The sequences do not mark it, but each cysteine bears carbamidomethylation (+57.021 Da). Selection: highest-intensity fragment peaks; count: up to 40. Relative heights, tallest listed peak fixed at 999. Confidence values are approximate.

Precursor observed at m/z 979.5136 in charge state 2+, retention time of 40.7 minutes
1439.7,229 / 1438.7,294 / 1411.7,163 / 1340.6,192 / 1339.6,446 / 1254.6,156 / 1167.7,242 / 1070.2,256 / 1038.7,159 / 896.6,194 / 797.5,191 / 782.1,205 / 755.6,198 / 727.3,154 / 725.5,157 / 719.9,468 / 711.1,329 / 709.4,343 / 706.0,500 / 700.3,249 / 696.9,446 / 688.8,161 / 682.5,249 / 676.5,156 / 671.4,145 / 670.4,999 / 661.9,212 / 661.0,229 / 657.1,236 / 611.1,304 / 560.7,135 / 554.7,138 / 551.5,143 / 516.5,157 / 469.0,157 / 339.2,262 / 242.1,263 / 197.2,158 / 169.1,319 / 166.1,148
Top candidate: VPAAEKIDVDEN[Deamidated]GVIAGLF
Chance of being right: 0.95
Mods: deamidation on N12 | Elemental formula: C88H140N20O30 | Calculated monoisotopic mass: 1957.0044 Da | Intensity explained: 45% | Measured neutral mass: 1957.013 Da | Residues whose order the peaks leave open: V1-P2, E5-I7, D8-D10, I15-L18
Peaks accounted for: 166.1 [y1 +F]; 676.5 [y7]; 197.2 [b2 +VP]; 339.2 [b4 +AA]; 709.4 [b7 +EKI]; 1038.7 [b10 +DVD]; 1167.7 [b11 +E]; 1339.6 [b13 +N[Deamidated]G]; 670.4 [b13(2+)]; 1438.7 [b14 +V]; 719.9 [b14(2+)]; 169.1 [a2]; 1254.6 [a12]; 1340.6 [b13 isotope]; 1439.7 [b14 isotope]

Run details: Experimental condition: organism: enrichment culture (Acetobacterium wieringae and Comamonas sp.); material: cells; medium: H2/bicarbonate minimal medium; treatment: isoprene; time: 10 days. Digestion of the proteins employed trypsin. Acquisition: HCD on Orbitrap Fusion Lumos. The fragment scans are low resolution (about ±0.5 m/z).